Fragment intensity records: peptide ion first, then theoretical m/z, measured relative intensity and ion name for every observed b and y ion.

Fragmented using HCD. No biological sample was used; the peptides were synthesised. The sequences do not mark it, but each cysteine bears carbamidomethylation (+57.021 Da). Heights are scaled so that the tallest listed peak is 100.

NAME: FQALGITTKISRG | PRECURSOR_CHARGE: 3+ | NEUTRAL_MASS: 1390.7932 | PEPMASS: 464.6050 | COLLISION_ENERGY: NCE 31
232.14 1 y2
276.13 34 b2
280.68 3 y5^2
319.17 9 y3
331.20 4 y6^2
347.17 8 b3
381.73 20 y7^2
432.26 19 y4
438.27 12 y8^2
466.78 48 y9^2
523.32 39 y10^2
558.84 100 y11^2
560.35 14 y5
622.87 9 y12^2
661.40 19 y6
762.45 42 y7
875.53 3 y8
932.55 18 y9
1045.64 3 y10

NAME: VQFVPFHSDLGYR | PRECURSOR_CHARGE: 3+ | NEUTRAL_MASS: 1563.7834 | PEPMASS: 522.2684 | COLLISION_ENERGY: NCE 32
175.12 3 y1
228.13 27 b2
375.20 8 b3
395.20 4 y3
424.21 42 y7^2
497.74 13 y8^2
508.29 17 y4
546.27 100 y9^2
595.80 11 y10^2
623.31 6 y5
669.34 3 y11^2
710.35 26 y6
847.41 19 y7
994.47 7 y8
1091.53 27 y9

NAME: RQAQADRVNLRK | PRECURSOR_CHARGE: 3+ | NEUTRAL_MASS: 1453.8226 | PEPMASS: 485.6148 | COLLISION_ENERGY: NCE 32
147.11 4 y1
242.63 3 b4^2
285.17 3 b2
303.21 1 y2
315.21 1 y5^2
356.20 6 b3
393.26 22 y6^2
413.72 13 b7^2
416.30 2 y3
463.25 2 b8^2
484.26 9 b4
486.29 100 y8^2
520.27 10 b9^2
530.34 9 y4
550.32 2 y9^2
555.30 5 b5
576.82 11 b10^2
585.84 23 y10^2
629.41 9 y5
649.87 12 y11^2
654.87 3 b11^2
670.33 23 b6

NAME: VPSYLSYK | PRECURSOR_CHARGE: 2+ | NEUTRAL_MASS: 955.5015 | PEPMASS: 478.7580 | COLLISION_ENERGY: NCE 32
147.11 9 y1
197.13 7 b2
310.18 8 y2
397.21 17 y3
429.22 100 y7^2
510.29 11 y4
673.36 19 y5
760.39 51 y6
857.44 26 y7

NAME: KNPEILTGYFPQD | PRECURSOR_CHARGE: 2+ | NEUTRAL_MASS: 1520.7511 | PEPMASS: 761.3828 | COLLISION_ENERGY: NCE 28
243.15 2 b2
262.10 6 y2
359.16 100 y3
469.24 2 b4
506.22 12 y4
582.32 6 b5
695.41 4 b6
796.46 3 b7
827.36 2 y7
853.48 2 b8
940.44 2 y8
1016.54 9 b9
1163.61 25 b10

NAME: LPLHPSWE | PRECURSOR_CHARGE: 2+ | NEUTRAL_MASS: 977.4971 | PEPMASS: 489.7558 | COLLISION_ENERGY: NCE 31
148.06 69 y1
211.14 18 b2
334.14 45 y2
433.21 39 y7^2
461.29 37 b4
518.22 100 y4
645.37 28 b6
655.28 20 y5
768.37 15 y6
865.42 68 y7

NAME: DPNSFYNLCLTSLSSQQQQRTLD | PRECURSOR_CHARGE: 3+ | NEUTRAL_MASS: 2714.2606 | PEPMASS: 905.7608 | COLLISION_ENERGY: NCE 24
247.13 37 y2
348.18 36 y3
414.16 30 b4
504.28 100 y4
561.23 31 b5
595.79 19 y10^2
632.34 60 y5
652.33 18 y11^2
724.29 35 b6
760.39 75 y6
838.34 18 b7
888.45 80 y7
951.42 67 b8
1016.51 40 y8
1103.54 64 y9
1111.45 58 b9
1184.55 27 b20^2
1190.58 76 y10
1224.54 28 b10
1235.08 29 b21^2

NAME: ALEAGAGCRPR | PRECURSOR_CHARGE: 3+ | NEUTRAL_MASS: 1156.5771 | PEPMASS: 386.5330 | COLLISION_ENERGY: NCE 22
185.13 10 b2
314.17 1 b3
387.20 12 y7^2
422.71 27 y8^2
487.24 100 y9^2
543.78 5 y10^2

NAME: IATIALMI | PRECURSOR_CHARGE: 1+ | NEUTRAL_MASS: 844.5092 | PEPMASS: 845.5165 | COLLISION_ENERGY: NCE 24
185.13 2 b2
263.14 5 y2
286.18 11 b3
399.26 18 b4
447.26 11 y4
470.30 100 b5
560.35 8 y5
583.38 93 b6
661.40 7 y6
714.42 71 b7

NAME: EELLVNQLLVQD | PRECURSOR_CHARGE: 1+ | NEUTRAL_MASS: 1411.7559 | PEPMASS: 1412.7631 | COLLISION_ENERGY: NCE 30
259.09 29 b2
262.10 14 y2
372.18 100 b3
485.26 79 b4
584.33 59 b5
698.37 18 b6
715.40 18 y6
826.43 85 b7
939.51 80 b8
1052.60 29 b9